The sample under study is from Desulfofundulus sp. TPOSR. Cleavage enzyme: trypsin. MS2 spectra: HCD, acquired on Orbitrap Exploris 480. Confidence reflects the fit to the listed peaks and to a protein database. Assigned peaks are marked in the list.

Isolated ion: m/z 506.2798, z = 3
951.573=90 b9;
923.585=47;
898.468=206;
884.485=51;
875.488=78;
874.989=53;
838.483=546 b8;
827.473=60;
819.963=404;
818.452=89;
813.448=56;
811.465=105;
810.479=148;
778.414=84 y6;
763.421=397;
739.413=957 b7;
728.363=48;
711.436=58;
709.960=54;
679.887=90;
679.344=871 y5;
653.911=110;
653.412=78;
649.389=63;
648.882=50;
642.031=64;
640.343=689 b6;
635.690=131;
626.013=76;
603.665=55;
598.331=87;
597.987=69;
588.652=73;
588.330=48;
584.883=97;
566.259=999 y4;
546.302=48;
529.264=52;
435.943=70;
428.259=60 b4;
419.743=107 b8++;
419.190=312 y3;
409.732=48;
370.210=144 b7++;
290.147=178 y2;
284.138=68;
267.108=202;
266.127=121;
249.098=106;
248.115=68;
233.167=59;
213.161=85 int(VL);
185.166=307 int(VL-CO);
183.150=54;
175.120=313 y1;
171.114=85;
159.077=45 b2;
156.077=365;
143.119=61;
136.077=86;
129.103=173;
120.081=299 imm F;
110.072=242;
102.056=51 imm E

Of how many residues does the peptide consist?
It has 13 residues.

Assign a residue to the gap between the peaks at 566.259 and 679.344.
Delta = 113.085; match: leucine or isoleucine (L/I) (residue mass 113.084).

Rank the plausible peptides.
GTLRPDVVLFEDR
Certainty: firm
Also possible: none

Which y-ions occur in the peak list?
y1, y2, y3, y4, y5 and y6.

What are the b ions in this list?
b2, b4, b6, b7, b8 and b9.

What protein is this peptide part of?
protein acetyllysine N-acetyltransferase (SAMN02745219_02950, A0A1M6KR03, Desulfofundulus thermosubterraneus), residues 117 to 129.